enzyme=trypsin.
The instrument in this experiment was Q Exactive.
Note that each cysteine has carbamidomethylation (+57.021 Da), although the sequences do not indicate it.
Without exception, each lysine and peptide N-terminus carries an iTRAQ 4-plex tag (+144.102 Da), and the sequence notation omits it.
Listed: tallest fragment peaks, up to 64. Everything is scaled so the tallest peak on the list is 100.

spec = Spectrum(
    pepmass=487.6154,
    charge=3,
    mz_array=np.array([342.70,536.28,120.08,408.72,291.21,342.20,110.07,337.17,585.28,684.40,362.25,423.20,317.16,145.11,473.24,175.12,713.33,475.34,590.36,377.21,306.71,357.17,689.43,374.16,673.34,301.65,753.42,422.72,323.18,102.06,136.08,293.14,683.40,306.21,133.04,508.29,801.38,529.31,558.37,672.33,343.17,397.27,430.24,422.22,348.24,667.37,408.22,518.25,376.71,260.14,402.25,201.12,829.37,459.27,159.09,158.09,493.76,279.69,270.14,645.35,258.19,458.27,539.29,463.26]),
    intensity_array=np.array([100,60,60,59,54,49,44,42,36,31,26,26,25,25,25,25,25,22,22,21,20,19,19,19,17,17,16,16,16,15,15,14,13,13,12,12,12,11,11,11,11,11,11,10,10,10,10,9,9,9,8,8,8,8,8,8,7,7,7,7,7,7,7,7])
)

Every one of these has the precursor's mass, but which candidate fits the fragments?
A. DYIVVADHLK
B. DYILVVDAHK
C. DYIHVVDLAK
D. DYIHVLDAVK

It's C: DYIHVVDLAK. Matched b and y ions per candidate: 4 for A, 4 for B, 11 for C and 7 for D.

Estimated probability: 99%
Annotated peaks: 291.21: y1 +K, 362.25: y2 +A, 475.34: y3 +L, 590.36: y4 +D, 689.43: y5 +V, 260.14: b1 +D, 423.20: b2 +Y, 536.28: b3 +I, 673.34: b4 +H, 337.17: b4++, 493.76: b7++ +VVD, 508.29: a3, 645.35: a4, 110.07: imm. H, 136.08: imm. Y, 145.11: cleaved tag